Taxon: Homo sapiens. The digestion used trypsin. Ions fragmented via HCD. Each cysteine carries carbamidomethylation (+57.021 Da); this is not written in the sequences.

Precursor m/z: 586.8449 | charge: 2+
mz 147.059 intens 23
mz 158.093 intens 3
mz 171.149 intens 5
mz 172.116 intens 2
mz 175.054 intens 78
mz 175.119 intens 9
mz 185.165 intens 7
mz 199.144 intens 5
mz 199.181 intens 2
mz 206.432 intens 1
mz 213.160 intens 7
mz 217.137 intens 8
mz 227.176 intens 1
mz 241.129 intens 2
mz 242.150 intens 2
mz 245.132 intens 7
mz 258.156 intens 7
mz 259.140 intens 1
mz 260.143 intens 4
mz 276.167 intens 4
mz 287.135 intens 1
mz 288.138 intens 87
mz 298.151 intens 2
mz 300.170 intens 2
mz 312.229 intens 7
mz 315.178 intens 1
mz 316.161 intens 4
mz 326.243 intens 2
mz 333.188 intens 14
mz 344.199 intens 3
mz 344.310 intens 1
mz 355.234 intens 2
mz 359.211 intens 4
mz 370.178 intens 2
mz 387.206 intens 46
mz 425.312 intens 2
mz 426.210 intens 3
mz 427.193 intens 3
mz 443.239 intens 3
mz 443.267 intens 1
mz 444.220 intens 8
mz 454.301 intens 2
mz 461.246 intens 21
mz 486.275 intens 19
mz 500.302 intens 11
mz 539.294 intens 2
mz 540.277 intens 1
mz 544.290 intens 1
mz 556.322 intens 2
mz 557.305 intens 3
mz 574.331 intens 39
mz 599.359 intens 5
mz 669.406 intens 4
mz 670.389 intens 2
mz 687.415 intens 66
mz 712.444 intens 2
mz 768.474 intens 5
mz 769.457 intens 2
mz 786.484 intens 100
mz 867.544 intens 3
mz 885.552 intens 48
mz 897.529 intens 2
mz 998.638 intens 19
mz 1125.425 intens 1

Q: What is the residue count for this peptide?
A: It contains 10 residues.

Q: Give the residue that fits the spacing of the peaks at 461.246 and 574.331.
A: For a gap of 113.085, the match is leucine or isoleucine (L/I), with residue mass 113.084.

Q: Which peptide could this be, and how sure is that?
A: {"(carb)-MLVVLLQGTR": "secure, 99%"}

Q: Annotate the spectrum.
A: 175.119 is y1; 276.167 is y2; 333.188 is y3; 461.246 is y4; 574.331 is y5; 687.415 is y6; 786.484 is y7; 885.552 is y8; 998.638 is y9; 175.054 is b1; 288.138 is b2; 387.206 is b3; 486.275 is b4; 599.359 is b5; 712.444 is b6; 897.529 is b8; 158.093 is y1-NH3; 258.156 is y2-H2O; 259.140 is y2-NH3; 315.178 is y3-H2O; 316.161 is y3-NH3; 443.239 is y4-H2O; 444.220 is y4-NH3; 556.322 is y5-H2O; 557.305 is y5-NH3; 669.406 is y6-H2O; 670.389 is y6-NH3; 768.474 is y7-H2O; 769.457 is y7-NH3; 867.544 is y8-H2O; 147.059 is a1; 260.143 is a2; 359.211 is a3; 171.149 is VV-CO internal; 185.165 is LV-CO internal; 199.144 is VV internal; 199.181 is LL-CO internal; 213.160 is LV internal; 227.176 is LL internal; 242.150 is LQ internal; 287.135 is QGT internal; 312.229 is LVV internal; 326.243 is VLL internal; 355.234 is LLQ internal; 425.312 is LVVL internal; 454.301 is VLLQ internal